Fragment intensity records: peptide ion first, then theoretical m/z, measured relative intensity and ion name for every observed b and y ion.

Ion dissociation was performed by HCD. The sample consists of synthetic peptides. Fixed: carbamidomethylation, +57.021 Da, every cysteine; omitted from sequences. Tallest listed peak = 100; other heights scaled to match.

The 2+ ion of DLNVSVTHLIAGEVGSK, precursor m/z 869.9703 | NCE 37
(147.11,28) y1
(229.12,81) b2
(234.14,30) y2
(291.17,61) y3
(343.16,100) b3
(390.23,49) y4
(442.23,20) b4
(505.79,7) y10^2
(519.28,7) y5
(529.26,8) b5
(556.31,3) y11^2
(576.30,36) y6
(628.33,2) b6
(647.34,64) y7
(649.36,6) y13^2
(729.38,6) b7
(760.42,56) y8
(866.44,17) b8
(873.50,38) y9
(979.52,25) b9
(1010.56,25) y10
(1092.60,11) b10
(1111.61,25) y11
(1163.64,6) b11
(1210.68,8) y12
(1220.66,4) b12
(1297.71,23) y13
(1349.71,5) b13
(1396.78,3) y14

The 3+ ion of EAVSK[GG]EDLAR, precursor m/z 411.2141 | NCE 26
(175.12,16) y1
(180.12,2) y3^2
(201.09,11) b2
(237.64,3) y4^2
(246.16,52) y2
(300.16,2) b3
(315.17,3) b5^2
(359.24,62) y3
(423.23,37) y6^2
(466.74,75) y7^2
(474.27,100) y4
(516.28,17) y8^2
(551.80,5) y9^2
(603.31,83) y5
(845.45,4) y6
(932.48,5) y7

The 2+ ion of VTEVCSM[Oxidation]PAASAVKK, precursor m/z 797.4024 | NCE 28
(147.11,11) y1
(201.12,18) b2
(275.21,18) y2
(330.17,47) b3
(374.28,6) y3
(429.23,22) b4
(445.31,4) y4
(532.35,16) y5
(583.29,20) y11^2
(589.27,6) b5
(603.38,10) y6
(632.82,33) y12^2
(674.42,4) y7
(676.30,4) b6
(697.34,30) y13^2
(747.87,29) y14^2
(771.47,100) y8
(823.33,12) b7
(918.51,16) y9
(991.42,2) b9
(1005.54,42) y10
(1062.46,3) b10
(1165.57,70) y11
(1220.53,2) b12
(1264.64,18) y12
(1319.60,4) b13
(1393.68,9) y13

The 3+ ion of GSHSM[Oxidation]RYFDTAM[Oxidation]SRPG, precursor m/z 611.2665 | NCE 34
(145.06,12) b2
(173.09,72) y2
(282.12,56) b3
(329.19,26) y3
(336.65,14) b6^2
(369.15,16) b4
(416.23,56) y4
(418.18,14) b7^2
(491.71,19) b8^2
(549.23,44) b9^2
(563.26,100) y5
(599.75,14) b10^2
(634.30,37) y6
(658.81,21) y11^2
(732.32,14) y12^2
(735.35,79) y7
(775.84,74) y13^2
(835.35,9) b7
(850.37,26) y8
(997.44,9) y9

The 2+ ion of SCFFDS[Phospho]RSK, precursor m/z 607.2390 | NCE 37
(147.11,27) y1
(234.14,7) y2
(248.07,100) b2
(390.25,6) y3
(395.14,10) b3

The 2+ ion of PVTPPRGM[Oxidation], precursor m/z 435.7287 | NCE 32
(166.05,4) y1
(197.13,71) b2
(223.07,1) y2
(287.14,16) y5^2
(298.18,21) b3
(337.67,2) y6^2
(379.18,2) y3
(476.23,22) y4
(573.28,95) y5
(674.33,100) y6
(773.40,27) y7

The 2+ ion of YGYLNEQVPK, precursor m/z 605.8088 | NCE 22
(147.11,5) y1
(221.09,19) b2
(244.17,100) y2
(343.23,13) y3
(384.16,45) b3
(414.23,1) y7^2
(471.29,7) y4
(495.77,34) y8^2
(497.24,11) b4
(524.28,5) y9^2
(600.34,14) y5
(611.28,5) b5
(714.38,58) y6
(740.33,3) b6
(827.46,43) y7
(868.38,5) b7
(967.45,26) b8
(990.53,15) y8
(1047.55,19) y9
(1064.50,2) b9

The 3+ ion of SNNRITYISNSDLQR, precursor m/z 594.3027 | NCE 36
(175.12,58) y1
(202.08,19) b2
(303.18,12) y2
(343.68,6) b6^2
(416.26,58) y3
(425.21,4) b7^2
(472.23,20) b4
(531.29,23) y4
(585.31,18) b5
(618.32,39) y5
(686.36,40) b6
(732.36,45) y6
(790.41,6) y13^2
(819.40,100) y7
(849.42,74) b7
(932.48,12) y8
(962.51,9) b8
(1049.54,3) b9
(1095.54,3) y9

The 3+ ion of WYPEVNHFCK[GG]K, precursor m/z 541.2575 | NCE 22
(350.15,9) b2
(588.28,1) y8^2
(636.81,100) y9^2
(718.34,6) y10^2